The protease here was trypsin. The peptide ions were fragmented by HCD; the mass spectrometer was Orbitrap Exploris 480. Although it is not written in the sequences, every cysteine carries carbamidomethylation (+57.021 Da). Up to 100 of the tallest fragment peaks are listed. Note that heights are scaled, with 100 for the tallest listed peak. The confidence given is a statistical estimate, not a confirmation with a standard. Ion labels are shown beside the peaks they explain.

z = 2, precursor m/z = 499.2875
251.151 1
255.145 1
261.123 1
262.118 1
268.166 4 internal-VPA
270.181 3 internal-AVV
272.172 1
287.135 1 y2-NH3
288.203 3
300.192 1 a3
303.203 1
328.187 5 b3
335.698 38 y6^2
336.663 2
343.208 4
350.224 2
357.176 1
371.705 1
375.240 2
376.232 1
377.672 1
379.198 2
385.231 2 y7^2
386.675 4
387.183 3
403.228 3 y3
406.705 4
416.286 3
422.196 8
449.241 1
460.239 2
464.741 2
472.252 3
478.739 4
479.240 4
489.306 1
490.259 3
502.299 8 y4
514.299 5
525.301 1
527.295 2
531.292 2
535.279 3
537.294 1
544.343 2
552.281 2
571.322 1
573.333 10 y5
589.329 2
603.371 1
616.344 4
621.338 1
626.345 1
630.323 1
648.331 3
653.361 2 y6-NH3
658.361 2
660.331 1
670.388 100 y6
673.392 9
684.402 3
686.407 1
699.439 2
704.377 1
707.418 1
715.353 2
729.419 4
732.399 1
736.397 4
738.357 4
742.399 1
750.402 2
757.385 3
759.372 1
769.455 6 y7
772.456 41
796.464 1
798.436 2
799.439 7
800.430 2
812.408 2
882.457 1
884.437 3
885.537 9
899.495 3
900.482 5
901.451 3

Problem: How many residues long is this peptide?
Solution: The peptide is 9 residues long.

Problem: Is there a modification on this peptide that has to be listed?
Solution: None to report.

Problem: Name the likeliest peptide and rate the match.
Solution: DLVPAVVER - secure
Likely interfering peptide: IIVEQLGVK, charge 2, m/z 499.82; its peaks: y3 303.20, y4 416.29, y5 544.34, y7 772.46, y8 885.54